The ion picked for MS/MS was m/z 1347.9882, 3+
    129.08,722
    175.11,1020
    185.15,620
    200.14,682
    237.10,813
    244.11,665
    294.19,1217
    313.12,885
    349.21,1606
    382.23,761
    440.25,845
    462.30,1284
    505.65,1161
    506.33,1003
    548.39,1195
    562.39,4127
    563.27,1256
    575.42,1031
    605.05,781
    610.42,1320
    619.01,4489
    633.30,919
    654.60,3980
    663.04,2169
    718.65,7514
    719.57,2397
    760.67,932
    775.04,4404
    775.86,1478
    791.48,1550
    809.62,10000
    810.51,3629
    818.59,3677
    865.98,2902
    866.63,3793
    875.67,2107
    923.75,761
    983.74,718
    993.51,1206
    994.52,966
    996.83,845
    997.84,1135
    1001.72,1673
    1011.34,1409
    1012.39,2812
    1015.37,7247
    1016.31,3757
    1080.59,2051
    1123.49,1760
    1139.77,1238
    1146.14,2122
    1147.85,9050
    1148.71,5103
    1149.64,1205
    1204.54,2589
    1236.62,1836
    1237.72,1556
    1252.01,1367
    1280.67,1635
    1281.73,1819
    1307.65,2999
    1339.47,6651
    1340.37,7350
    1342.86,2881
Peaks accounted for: 175.11 [y1 +R], 349.21 [y3 +SS], 462.30 [y4 +L], 575.42 [y5 +L], 791.48 [y7 +SE], 993.51 [y9 +TT], 1080.59 [y10 +S], 1280.67 [y12 +SL], 1012.39 [y19++], 1147.85 [y22++ +PSS], 1204.54 [y23++ +L], 294.19 [b2 +RH], 633.30 [b5 +SHD], 440.25 [b7++ +DM], 505.65 [b8++ +M], 1123.49 [b9 +L], 562.39 [b9++], 1236.62 [b10 +L], 619.01 [b10++], 1307.65 [b11 +A], 654.60 [b11++], 718.65 [b12++ +Q], 775.04 [b13++ +L], 818.59 [b14++ +S], 923.75 [b16++ +LP], 1146.14 [b21++], 244.11 [y2-H2O], 1001.72 [b18-H2O++], 129.08 [a1], 994.52 [y9 13C], 1237.72 [b10 13C]
Proposed peptides:
1. RHSHDDMMLLAQLSLPSSPSSLNEDSLSTTSELLSSR (99%)
Mods: none
Chemical formula: C167H277N49O63S2
Precursor error: +0.2 ppm
Bonds covered: 22 of 36
Protein match: DENN domain-containing protein 2B (Dennd2b, Q924W7)
Protein positions: 569-605
Measured neutral mass: 4040.943 Da

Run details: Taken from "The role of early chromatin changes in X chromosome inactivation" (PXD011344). Organism of origin: Mus musculus. Recorded for this sample: strain: TX1072 female embryonic stem cell line or derived clone; material: embryonic stem cell nuclear extract; extract: anti-FLAG immunoprecipitation, on-bead digest. The digest was prepared with trypsin. Data were collected with HCD fragmentation on Orbitrap Fusion. Fragment m/z values are accurate only to about 0.5.